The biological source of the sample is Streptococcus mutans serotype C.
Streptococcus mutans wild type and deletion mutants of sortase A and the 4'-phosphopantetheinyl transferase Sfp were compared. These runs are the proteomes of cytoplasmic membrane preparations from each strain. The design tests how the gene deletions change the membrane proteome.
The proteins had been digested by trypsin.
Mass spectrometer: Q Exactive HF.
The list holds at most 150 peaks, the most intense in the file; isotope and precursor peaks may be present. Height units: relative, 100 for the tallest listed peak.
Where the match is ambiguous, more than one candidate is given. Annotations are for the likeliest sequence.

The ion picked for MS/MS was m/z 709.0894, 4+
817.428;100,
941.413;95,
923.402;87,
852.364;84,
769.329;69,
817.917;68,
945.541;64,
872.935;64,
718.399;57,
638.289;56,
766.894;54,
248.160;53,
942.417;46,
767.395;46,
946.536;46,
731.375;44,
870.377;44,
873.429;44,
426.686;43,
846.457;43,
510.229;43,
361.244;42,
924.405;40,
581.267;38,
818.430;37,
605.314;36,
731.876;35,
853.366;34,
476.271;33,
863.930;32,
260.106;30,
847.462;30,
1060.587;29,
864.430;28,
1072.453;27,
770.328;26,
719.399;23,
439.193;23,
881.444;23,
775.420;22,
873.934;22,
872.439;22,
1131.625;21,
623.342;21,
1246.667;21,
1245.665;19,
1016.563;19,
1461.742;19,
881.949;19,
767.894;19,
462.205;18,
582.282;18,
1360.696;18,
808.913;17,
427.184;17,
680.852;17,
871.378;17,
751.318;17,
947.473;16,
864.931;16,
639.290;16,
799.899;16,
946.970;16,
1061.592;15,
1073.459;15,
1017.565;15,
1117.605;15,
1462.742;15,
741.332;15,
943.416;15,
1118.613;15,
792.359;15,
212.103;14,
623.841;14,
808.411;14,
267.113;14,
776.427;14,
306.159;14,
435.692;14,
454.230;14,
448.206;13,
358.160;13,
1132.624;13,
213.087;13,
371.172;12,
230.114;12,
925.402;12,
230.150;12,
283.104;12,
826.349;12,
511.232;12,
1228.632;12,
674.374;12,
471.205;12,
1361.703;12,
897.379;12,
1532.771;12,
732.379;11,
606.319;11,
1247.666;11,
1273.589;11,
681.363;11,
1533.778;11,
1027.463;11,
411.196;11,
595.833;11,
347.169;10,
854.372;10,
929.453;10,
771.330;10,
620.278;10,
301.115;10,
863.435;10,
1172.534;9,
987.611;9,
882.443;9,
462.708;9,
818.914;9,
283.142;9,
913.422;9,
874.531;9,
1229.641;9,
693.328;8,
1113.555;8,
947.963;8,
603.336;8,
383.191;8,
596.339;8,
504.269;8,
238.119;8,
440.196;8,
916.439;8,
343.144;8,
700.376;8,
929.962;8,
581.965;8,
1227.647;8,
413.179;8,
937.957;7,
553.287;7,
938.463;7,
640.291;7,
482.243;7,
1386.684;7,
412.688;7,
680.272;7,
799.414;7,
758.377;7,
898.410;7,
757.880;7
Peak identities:
y2 +TK 248.160
y3 +L 361.244
y4 +D 476.271
y5 +E 605.314
y6 +I 718.399
y9 +DKV 1060.587
y10 +A 1131.625
y11 +N 1245.665
y11++ 623.342
y12 +D 1360.696
y12++ 680.852
y13 +T 1461.742
y13++ 731.375
y14 +A 1532.771
y14++ 766.894
y16++ +QT 881.444
y17++ +M 946.970
b4 439.193
b5 +A 510.229
b6 +A 581.267
b7 +G 638.289
b8 +M 769.329
b9 +T 870.377
b9++ 435.692
b10 +A 941.413
b11 +M 1072.453
y2-H2O 230.150
y11-H2O 1227.647
y11-NH3 1228.632
y15-H2O++ 808.411
y16-H2O++ 872.439
y16-NH3++ 872.935
y17-H2O++ 937.957
b7-H2O 620.278
b8-H2O 751.318
b9-H2O 852.364
b9-H2O++ 426.686
b10-H2O 923.402
b10-H2O++ 462.205
a4 411.196
a8 741.332
a10 913.422
int QT-H2O 212.103
int QT 230.114
int MQ 260.106
int DNA 301.115
int IED 358.160
b9-H2O++ isotope 427.184
b4 isotope 440.196
b10-H2O++ isotope 462.708
b5 isotope 511.232
y5 isotope 606.319
y11++ isotope 623.841
b7 isotope 639.290
b7 2nd isotope 640.291
y6 isotope 719.399
y13++ isotope 731.876
y13++ 2nd isotope 732.379
y14++ isotope 767.395
y14++ 2nd isotope 767.894
b8 isotope 770.328
b8 2nd isotope 771.330
y15-H2O++ isotope 808.913
b9-H2O isotope 853.366
b9-H2O 2nd isotope 854.372
b9 isotope 871.378
y16-NH3++ isotope 873.429
y16-NH3++ 2nd isotope 873.934
y16++ isotope 881.949
b10-H2O isotope 924.405
b10-H2O 2nd isotope 925.402
y17-H2O++ isotope 938.463
b10 isotope 942.417
b10 2nd isotope 943.416
y17++ isotope 947.473
y9 isotope 1061.592
b11 isotope 1073.459
y10 isotope 1132.624
y11-NH3 isotope 1229.641
y11 isotope 1246.667
y11 2nd isotope 1247.666
y12 isotope 1361.703
y13 isotope 1462.742
y14 isotope 1533.778
Candidate: TAEHAAGMTAMQTATDNADKVIEDLTK (99%)
Precursor error: +0.5 ppm
Matched intensity: 67%
Bond coverage: 19 of 26
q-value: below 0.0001
Protein match: ATP synthase gamma chain (atpG, P95788)
Organism: Streptococcus mutans
Precursor neutral mass: 2832.328 Da